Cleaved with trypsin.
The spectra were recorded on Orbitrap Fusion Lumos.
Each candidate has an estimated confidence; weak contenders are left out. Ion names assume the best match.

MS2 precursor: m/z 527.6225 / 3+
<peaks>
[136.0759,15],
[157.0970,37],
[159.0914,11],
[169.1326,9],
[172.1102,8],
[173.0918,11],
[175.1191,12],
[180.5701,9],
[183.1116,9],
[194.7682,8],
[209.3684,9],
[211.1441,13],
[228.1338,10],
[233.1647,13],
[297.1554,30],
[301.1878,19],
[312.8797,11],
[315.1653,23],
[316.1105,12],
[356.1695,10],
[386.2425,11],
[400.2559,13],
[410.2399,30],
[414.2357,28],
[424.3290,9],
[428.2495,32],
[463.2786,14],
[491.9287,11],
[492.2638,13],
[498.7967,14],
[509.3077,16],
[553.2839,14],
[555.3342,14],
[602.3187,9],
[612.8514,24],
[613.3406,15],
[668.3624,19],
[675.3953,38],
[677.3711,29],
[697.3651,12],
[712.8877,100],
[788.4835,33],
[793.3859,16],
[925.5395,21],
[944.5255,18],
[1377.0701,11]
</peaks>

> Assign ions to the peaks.
175.12 y1+ | 675.40 y5+ | 788.48 y6+ | 925.54 y7+ | 463.28 y7++ | 498.80 y8++ | 555.33 y9++ | 612.85 y10++ | 677.37 y11++ | 712.89 y12++ | 157.10 b2+ | 228.13 b3+ | 793.39 b8+ | 668.36 y11-H2O++

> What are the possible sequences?
GVAEDIAHILKQMR
Probability correct: 0.99
Alternative assignments: none found